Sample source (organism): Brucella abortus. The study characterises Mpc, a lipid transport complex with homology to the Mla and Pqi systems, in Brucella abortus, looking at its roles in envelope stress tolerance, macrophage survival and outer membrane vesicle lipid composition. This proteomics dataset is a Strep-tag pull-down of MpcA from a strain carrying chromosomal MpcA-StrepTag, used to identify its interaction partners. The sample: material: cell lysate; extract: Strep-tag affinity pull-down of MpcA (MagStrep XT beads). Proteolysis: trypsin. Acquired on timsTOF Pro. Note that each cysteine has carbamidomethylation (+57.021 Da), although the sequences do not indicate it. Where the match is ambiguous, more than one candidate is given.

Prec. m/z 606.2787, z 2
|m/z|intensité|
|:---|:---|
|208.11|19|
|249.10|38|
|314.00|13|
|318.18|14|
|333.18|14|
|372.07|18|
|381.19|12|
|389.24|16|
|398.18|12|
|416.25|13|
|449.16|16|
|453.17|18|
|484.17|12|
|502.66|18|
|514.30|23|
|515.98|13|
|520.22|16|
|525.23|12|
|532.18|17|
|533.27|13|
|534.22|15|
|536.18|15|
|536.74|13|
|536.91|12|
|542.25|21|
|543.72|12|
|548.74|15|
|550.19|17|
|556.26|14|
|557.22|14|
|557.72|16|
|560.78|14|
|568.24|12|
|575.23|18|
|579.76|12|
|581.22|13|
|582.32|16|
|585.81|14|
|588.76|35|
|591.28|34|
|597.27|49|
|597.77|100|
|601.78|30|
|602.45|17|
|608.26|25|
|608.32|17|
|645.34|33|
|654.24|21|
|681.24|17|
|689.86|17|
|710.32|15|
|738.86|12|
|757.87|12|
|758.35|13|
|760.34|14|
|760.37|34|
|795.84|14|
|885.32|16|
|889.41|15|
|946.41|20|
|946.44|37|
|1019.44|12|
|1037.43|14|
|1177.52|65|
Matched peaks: 514.30 (y4), 645.34 (y5 +M), 760.37 (y6 +D), 889.41 (y7 +E), 946.44 (y8 +G), 542.25 (y9^2 +H), 1037.43 (b9), 249.10 (b2-NH3), 550.19 (b5-NH3), 597.27 (p-H2O^2), 597.77 (p-NH3^2)
Putative peptide: QHGEDMPEIR (high)
Modifications: none | Molecular formula: C49H78N16O18S | Monoisotopic mass: 1210.5401 Da | Bond coverage: 7 of 9 | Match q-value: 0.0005